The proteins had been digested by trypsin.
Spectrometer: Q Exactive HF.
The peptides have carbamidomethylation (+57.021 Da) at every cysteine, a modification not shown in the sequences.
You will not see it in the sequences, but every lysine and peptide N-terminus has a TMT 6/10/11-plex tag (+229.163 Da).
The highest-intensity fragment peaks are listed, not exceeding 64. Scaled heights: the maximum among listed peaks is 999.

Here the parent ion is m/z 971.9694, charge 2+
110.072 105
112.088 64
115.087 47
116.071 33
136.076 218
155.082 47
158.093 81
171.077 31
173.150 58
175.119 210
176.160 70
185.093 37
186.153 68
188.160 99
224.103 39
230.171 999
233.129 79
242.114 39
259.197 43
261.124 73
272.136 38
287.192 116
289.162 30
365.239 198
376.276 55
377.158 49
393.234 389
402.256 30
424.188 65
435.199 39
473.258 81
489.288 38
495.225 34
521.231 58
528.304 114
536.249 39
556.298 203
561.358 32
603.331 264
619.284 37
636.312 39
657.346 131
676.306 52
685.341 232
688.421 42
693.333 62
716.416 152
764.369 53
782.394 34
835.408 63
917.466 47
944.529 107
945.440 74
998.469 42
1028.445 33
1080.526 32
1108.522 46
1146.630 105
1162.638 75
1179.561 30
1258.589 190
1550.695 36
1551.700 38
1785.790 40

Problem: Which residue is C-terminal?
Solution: Arginine (R).

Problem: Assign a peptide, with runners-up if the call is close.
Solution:
- YYEPYYAAGPSYGGR (0.99)

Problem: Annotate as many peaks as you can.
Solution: {"112.088": "Imm-R-NH3", "136.076": "Imm-Y", "155.082": "internal GP", "158.093": "y1-NH3", "175.119": "y1", "185.093": "internal PS", "224.103": "internal GPS-H2O", "230.171": "whole tag", "233.129": "internal PY-CO", "242.114": "internal GPS", "261.124": "internal PY", "272.136": "y3-NH3", "289.162": "y3", "365.239": "a1", "393.234": "b1", "424.188": "internal PYY", "435.199": "y4-NH3", "495.225": "internal PYYA", "528.304": "a2", "556.298": "b2", "619.284": "y6-NH3", "636.312": "y6", "657.346": "a3", "676.306": "y7-NH3", "685.341": "b3", "693.333": "y7", "764.369": "y8", "782.394": "b4", "835.408": "y9", "998.469": "y10", "1080.526": "a6", "1108.522": "b6", "1179.561": "b7", "1258.589": "y12", "1550.695": "y14", "1551.700": "y14 13C"}

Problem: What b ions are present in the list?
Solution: b1, b2, b3, b4, b6 and b7.

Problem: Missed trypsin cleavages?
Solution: No missed cleavages.